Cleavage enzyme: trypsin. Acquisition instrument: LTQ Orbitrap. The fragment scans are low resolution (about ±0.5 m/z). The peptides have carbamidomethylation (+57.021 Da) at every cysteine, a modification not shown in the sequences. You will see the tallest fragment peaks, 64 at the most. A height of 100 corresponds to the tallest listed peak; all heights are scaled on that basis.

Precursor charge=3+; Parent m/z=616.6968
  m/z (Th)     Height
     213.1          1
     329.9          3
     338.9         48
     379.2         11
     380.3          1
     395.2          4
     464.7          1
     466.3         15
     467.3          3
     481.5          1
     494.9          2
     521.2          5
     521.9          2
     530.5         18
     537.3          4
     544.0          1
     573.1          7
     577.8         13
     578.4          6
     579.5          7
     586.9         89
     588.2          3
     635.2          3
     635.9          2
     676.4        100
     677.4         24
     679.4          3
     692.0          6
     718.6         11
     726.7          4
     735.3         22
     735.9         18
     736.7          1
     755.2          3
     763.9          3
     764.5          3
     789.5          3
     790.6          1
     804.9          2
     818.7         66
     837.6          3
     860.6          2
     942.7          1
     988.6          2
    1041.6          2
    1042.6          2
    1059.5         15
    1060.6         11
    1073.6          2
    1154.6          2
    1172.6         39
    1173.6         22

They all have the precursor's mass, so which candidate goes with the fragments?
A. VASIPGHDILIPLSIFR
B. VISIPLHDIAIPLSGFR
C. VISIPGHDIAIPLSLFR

VISIPLHDIAIPLSGFR, option B. The b and y ions that match come to 4 for A, 22 for B and 8 for C.

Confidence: confident
Assigned peaks: y3 = 379.2 | y4 = 466.3 | y6 = 676.4 | y6++ = 338.9 | y7 = 789.5 | y8 = 860.6 | y13++ = 718.6 | y15++ = 818.7 | b2 = 213.1 | b9 = 988.6 | b10 = 1059.5 | b10++ = 530.5 | b11 = 1172.6 | b11++ = 586.9 | b12++ = 635.2 | b13++ = 692.0 | b14++ = 735.3 | b15++ = 763.9 | b16++ = 837.6 | b10-H2O = 1041.6 | b11-H2O = 1154.6 | b11-H2O++ or y16-H2O+++ = 577.8 | y3 13C = 380.3 | y4 13C = 467.3 | y6 13C = 677.4 | y7 13C = 790.6 | b10-H2O 13C = 1042.6 | b10 13C = 1060.6 | b11 13C = 1173.6